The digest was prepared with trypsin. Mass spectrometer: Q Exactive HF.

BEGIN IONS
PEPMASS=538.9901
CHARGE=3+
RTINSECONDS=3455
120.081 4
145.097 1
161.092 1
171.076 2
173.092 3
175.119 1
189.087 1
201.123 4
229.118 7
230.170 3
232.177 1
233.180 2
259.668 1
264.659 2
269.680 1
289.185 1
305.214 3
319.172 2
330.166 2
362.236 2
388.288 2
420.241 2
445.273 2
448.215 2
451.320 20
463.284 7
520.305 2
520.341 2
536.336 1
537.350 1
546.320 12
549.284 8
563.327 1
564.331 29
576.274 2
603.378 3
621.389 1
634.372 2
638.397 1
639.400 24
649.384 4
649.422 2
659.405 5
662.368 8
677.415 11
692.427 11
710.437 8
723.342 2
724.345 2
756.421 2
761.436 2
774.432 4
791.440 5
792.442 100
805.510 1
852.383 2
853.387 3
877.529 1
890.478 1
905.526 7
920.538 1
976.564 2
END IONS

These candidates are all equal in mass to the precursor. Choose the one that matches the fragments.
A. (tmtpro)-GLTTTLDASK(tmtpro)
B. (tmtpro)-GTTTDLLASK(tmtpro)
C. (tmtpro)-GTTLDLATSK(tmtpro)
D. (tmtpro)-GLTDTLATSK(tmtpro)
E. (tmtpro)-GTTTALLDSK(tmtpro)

C, (tmtpro)-GTTLDLATSK(tmtpro). Series b and y, matched ions: 5 for A, 5 for B, 11 for C, 9 for D and 5 for E.

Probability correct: 0.99
Annotation:
m/z 451.320: y1
m/z 269.680: y2++
m/z 639.400: y3
m/z 710.437: y4
m/z 362.236: b1
m/z 463.284: b2
m/z 564.331: b3
m/z 677.415: b4
m/z 792.442: b5
m/z 905.526: b6
m/z 976.564: b7
m/z 520.341: y2-H2O
m/z 621.389: y3-H2O
m/z 692.427: y4-H2O
m/z 805.510: y5-H2O
m/z 920.538: y6-H2O
m/z 445.273: b2-H2O
m/z 546.320: b3-H2O
m/z 659.405: b4-H2O
m/z 774.432: b5-H2O
m/z 536.336: a3
m/z 649.422: a4
m/z 877.529: a6
m/z 145.097: AT-CO internal
m/z 161.092: TS-CO internal
m/z 171.076: TS-H2O internal
m/z 173.092: AT internal
m/z 189.087: TS internal
m/z 201.123: LD-CO internal
m/z 229.118: LD internal
m/z 330.166: TLD internal
m/z 305.214: cleaved tag